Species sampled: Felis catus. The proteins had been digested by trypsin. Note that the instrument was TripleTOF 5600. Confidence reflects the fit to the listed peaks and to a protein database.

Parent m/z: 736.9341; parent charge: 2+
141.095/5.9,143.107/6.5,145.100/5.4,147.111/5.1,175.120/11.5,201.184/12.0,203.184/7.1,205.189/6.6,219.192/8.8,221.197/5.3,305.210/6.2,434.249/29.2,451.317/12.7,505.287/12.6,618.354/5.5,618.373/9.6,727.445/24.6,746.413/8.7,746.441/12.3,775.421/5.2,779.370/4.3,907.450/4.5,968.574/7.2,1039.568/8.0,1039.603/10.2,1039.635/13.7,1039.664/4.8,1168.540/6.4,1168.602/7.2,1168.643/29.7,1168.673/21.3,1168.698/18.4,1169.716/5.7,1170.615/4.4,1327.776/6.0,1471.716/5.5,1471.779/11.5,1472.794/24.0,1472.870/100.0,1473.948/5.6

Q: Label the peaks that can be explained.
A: 175.12 y1; 305.21 whole tag; 434.25 b1; 505.29 b2; 618.37 b3; 727.45 y6; 746.44 b4; 968.57 y8; 1039.64 y9; 1472.87 precursor

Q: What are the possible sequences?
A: (+304.21)-EALQPLLTQR (99%)

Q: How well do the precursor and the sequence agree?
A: The calculated m/z is 736.9405, so the error is -8.7 ppm.